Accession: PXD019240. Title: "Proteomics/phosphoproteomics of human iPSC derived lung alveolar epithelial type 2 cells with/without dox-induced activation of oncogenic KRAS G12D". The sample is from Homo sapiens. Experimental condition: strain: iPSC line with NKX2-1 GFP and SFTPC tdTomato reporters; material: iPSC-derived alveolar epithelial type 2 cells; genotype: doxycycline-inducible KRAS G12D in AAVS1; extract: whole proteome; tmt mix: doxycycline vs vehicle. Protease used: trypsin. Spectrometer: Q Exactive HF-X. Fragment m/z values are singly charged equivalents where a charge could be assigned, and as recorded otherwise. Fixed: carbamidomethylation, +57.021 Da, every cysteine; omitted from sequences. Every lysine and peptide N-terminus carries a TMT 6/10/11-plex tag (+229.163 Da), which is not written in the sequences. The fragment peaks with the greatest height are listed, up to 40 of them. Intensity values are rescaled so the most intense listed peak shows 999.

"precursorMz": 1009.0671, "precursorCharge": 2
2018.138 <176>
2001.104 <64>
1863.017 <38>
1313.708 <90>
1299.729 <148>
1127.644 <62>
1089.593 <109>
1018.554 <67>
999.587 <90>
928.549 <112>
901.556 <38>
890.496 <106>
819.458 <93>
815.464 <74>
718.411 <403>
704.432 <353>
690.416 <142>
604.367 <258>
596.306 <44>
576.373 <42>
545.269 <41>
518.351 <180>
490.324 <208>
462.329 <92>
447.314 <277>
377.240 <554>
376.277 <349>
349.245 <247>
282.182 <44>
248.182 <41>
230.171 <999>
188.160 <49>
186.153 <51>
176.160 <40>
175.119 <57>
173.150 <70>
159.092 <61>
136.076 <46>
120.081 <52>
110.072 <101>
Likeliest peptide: FINNPLAQADWAAK
Certainty: confident
Competing matches: none
Modifications: only the fixed ones
Molecular formula: C88[13C]8H147N21[15N]2O24
Calculated mass: 2016.1198 Da
Share of listed intensity explained: 87%
Backbone bonds with an ion: 13 of 13
Peptide ends: one end was not made by the enzyme
Residues whose order the peaks leave open: none
Fragment matches:
- imm(F), 120.081
- imm(W), 159.092
- intact tag, 230.171
- internal PLA, 282.182
- a1, 349.245
- y1, 376.277
- b1, 377.240
- y2, 447.314
- a2, 462.329
- b2, 490.324
- y3, 518.351
- a3, 576.373
- internal PLAQAD, 596.306
- b3, 604.367
- a4, 690.416
- y4, 704.432
- b4, 718.411
- b5, 815.464
- y5, 819.458
- y6, 890.496
- b6, 928.549
- b7, 999.587
- y7, 1018.554
- y8, 1089.593
- b8, 1127.644
- y10, 1299.729
- b10, 1313.708